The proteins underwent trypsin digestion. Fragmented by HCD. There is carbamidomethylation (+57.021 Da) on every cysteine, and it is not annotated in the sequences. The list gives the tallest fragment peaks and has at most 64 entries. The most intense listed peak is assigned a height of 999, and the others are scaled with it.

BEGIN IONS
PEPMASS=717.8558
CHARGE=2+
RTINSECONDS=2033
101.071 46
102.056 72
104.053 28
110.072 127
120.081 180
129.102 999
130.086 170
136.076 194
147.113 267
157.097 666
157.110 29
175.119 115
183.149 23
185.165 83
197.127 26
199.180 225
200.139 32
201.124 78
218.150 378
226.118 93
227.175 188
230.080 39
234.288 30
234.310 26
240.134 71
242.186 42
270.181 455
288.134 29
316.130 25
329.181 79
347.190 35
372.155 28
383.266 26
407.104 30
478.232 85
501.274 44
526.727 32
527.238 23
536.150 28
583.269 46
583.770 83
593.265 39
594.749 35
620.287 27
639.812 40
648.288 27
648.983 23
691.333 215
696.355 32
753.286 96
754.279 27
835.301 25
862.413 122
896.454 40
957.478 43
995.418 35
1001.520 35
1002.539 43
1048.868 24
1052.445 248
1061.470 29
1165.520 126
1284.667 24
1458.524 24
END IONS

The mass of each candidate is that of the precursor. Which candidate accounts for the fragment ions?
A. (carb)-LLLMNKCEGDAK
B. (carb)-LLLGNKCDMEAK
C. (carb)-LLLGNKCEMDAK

B, that is, (carb)-LLLGNKCDMEAK. Matched b and y ion counts: 10 for A, 16 for B and 13 for C.

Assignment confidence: almost certain
Peak labels:
| m/z | ion |
|---|---|
| 129.10 | a_1 |
| 157.10 | b_1 |
| 270.18 | b_2 |
| 218.15 | y_2 |
| 147.11 | y_1 |
| 1052.45 | y_9 |
| 199.18 | int. LL-CO |
| 227.18 | int. LL |
| 130.09 | y_1-NH3 |
| 1165.52 | y_10 |
| 753.29 | y_6 |
| 478.23 | y_4 |
| 329.18 | y_3-H2O |
| 201.12 | y_2-NH3 |
| 102.06 | imm. E |
| 583.27 | y_10²⁺ |
| 957.48 | b_8 |
| 242.19 | a_2 |
| 639.81 | y_11²⁺ |
| 593.27 | y_5 |
| 995.42 | y_8 |
| 347.19 | y_3 |
| 526.73 | y_9²⁺ |
| 200.14 | y_2-H2O |
| 407.10 | int. CDM |
| 104.05 | imm. M |
| 536.15 | int. CDME |
| 383.27 | b_3 |